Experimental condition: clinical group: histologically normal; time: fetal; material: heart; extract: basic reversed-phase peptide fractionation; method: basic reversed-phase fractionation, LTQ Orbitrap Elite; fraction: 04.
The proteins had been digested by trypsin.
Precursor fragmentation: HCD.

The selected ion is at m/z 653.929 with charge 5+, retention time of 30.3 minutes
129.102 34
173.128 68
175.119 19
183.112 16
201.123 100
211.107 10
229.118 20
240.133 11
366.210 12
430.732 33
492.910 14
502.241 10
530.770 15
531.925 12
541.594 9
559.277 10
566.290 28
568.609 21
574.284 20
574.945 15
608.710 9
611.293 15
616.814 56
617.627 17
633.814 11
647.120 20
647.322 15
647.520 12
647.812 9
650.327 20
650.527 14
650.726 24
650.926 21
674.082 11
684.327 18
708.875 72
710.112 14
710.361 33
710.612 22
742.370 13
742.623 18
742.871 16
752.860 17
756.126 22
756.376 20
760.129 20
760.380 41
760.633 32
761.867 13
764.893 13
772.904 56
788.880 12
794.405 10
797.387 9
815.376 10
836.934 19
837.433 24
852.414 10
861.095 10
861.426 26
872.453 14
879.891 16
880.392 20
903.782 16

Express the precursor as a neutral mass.
Using (m/z − 1.00728) × 5, the mass is 3264.609 Da.

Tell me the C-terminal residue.
R, arginine.

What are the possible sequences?
EVAEKQEATRQDHAQQLATAAEEREASLR
ID confidence: 99%

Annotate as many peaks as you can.
175.119 y1; 201.123 a2; 211.107 b2-18; 229.118 b2; 366.210 y6(2+); 430.732 y7(2+); 530.770 y9(2+); 531.925 b14(3+); 566.290 y10(2+); 616.814 y11(2+); 650.327 precursor-18(5+); 650.527 precursor-17(5+); 650.726 precursor-17(5+) M+1; 650.926 precursor-17(5+) M+2; 684.327 b12-18(2+); 708.875 y13(2+); 752.860 b13-18(2+); 761.867 b13(2+); 772.904 y14(2+); 794.405 y21(3+); 797.387 b14(2+); 836.934 y15(2+); 837.433 y15(2+) M+1; 852.414 b15-18(2+); 861.095 y23(3+); 861.426 y23(3+) M+1; 872.453 y16(2+); 903.782 y24(3+)

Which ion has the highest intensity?
That's a2 at m/z 201.123, in other words the first 2 residues (EV), charge 1+, minus CO.

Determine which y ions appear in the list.
y1, y6, y7, y9, y10, y11, y13, y14, y15, y16, y21, y23 and y24.